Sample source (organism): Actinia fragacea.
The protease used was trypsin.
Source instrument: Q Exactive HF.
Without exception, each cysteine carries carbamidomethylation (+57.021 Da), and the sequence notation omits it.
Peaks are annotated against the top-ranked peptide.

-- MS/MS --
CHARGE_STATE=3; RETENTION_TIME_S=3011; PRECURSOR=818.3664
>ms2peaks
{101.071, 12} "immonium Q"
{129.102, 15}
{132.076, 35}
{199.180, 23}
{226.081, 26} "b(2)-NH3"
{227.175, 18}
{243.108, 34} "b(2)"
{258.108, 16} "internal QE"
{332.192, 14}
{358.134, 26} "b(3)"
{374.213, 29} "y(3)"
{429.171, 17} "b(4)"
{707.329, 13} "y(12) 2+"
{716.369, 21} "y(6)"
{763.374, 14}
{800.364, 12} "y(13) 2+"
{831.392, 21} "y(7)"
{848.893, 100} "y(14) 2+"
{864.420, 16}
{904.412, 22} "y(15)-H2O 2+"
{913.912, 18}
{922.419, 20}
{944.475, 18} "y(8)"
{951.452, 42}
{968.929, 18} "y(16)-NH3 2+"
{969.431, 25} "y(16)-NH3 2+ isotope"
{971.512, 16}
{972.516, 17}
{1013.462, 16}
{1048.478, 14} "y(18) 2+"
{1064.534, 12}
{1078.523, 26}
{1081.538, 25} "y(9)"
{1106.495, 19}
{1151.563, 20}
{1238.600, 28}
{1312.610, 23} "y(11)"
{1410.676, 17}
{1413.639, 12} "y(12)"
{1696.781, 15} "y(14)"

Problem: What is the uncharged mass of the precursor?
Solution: 2452.077 Da, i.e. (m/z − 1.00728) × 3.

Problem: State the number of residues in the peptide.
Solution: 21 residues long.

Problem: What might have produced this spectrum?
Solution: NQDAAQEPWTCAHLDNLDQAR 0.99

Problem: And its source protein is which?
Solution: Protein wntless homolog (LOC116299744, A0A6P8IAS8, Actinia tenebrosa), residues 53 to 73.

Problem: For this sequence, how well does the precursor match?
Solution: The calculated m/z equals 818.3681; accordingly, the error equals -2.1 ppm.